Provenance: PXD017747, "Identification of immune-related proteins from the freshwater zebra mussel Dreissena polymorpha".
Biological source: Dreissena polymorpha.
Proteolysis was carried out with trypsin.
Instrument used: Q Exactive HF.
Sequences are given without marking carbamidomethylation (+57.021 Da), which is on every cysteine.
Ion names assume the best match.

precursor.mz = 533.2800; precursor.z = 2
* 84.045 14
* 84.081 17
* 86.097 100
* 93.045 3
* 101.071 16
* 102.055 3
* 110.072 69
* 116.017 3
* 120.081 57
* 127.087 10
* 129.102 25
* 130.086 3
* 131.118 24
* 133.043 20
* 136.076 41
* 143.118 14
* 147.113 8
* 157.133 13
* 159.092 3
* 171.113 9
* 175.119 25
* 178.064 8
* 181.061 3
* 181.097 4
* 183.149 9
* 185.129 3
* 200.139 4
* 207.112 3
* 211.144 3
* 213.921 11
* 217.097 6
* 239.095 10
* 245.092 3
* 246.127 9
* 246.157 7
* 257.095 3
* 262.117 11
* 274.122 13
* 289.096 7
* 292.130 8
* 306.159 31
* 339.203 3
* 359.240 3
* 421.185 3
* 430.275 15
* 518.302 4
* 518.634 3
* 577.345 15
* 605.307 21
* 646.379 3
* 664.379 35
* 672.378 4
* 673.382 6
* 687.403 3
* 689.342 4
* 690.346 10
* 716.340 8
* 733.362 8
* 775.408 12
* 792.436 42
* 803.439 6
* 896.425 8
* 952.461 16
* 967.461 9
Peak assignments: 175.119 [y1], 246.157 [y2], 359.240 [y3], 430.275 [y4], 577.345 [y5], 664.379 [y6], 792.436 [y7], 952.461 [y8], 274.122 [b2], 775.408 [y7-NH3], 246.127 [a2], 157.133 [int. AI-CO], 185.129 [int. AI], 289.096 [int. CQ], 84.045 [imm Q-NH3], 86.097 [imm L/I], 101.071 [imm Q], 120.081 [imm F], 133.043 [imm C(cam)]
Best match: ICQSFAIAR
Estimated probability: 0.99
Not ruled out: none close
Mods: only the fixed ones; Formula: C46H76N14O13S; Bond coverage: 8 of 8; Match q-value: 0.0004; Protein match: Glutathione S-transferase (DPMN_004072, A0A9D4MMT1); Protein positions: 61-69; Organism: Dreissena polymorpha; Measured neutral mass: 1064.545 Da; Order not shown by the fragments: none
Likely co-fragmented peptide: VAYQAIDMR [z=2] - 171.113 [b2], 306.159 [y2], 421.185 [y3], 605.307 [y5], 733.362 [y6], 896.425 [y7], 967.461 [y8]